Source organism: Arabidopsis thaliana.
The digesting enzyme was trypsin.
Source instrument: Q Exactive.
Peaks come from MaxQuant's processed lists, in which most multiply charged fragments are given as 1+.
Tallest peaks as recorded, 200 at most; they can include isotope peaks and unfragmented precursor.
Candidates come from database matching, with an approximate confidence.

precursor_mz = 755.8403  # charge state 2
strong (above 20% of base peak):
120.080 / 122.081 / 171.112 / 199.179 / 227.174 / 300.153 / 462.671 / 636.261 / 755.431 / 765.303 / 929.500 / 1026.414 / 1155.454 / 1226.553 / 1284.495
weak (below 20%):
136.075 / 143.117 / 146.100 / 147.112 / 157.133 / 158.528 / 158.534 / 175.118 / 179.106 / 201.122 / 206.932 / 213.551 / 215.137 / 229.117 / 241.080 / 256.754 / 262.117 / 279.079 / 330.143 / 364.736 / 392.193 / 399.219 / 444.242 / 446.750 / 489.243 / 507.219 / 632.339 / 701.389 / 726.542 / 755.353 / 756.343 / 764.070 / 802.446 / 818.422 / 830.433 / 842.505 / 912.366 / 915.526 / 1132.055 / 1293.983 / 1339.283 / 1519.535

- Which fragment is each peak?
  imm. F: 120.080
y1: 147.112
a2: 199.179
b2: 227.174
NF internal: 262.117
y3: 392.193
y4: 507.219
y5: 636.261
y6: 765.303
y7: 912.366
y8: 1026.414
y9: 1155.454
y10: 1284.495

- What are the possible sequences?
  1. ILEENFEEDMNK: 99%

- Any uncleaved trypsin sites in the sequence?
  None.

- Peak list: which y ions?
  y1, y3, y4, y5, y6, y7, y8, y9 and y10.

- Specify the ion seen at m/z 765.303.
  The peak at m/z 765.303 belongs to y6, i.e. the last 6 residues (EEDMNK), charge 1+.

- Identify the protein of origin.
  DEAD-box ATP-dependent RNA helicase 51 (RH51, Q9LIH9), residues 248 to 259 (other genes whose proteins hold it: 2).